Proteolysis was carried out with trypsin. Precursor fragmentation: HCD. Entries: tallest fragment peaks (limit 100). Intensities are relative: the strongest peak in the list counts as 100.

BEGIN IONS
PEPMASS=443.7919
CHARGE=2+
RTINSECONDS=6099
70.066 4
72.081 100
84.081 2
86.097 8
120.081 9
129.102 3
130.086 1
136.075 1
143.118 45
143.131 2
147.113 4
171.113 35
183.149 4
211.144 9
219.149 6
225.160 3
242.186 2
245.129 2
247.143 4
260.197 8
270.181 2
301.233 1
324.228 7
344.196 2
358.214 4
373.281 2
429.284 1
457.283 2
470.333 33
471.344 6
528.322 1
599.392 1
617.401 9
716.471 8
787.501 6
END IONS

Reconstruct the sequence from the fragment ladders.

The neutral mass calculated from the precursor m/z 443.7919 and charge 2+ is 885.569 Da.

The y ladder begins at 19.018 (water plus a proton) and is read from the C-terminus:
y1 147.113: +128.095 = K
y2 260.197: +113.084 = L/I
y3 373.281: +113.084 = L/I
y4 470.333: +97.052 = P
y5 617.401: +147.068 = F
y6 716.471: +99.070 = V
y7 787.501: +71.030 = A
Final y -> MH+: 99.08 = V

Stepping through the b ions from the N-terminus, beginning from a proton (1.007):
b2 171.113: +170.106 = possibly A + V, or G + L/I
b3 270.181: +99.068 = V

The matched peptide is VAVFPLLK, calculated mass 885.569 Da. The mass differences alone cannot distinguish L from I.

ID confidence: 0.99
Fragment matches: imm. V (72.081) | a2 (143.118) | b2 (171.113) | y4 (470.333) | y5 (617.401) | int PL (211.144) | imm. F (120.081) | y2 (260.197) | y6 (716.471) | imm. L/I (86.097) | int PLL (324.228) | int VF-CO (219.149) | y7 (787.501) | imm. P (70.066) | int FPL (358.214) | y1 (147.113) | int VF (247.143) | int PL-CO (183.149) | y1-H2O (129.102) | imm. K-NH3 (84.081) | int VFP (344.196) | b3 (270.181) | int FP (245.129) | int VFPL (457.283) | a3 (242.186) | y3 (373.281) | y1-NH3 (130.086)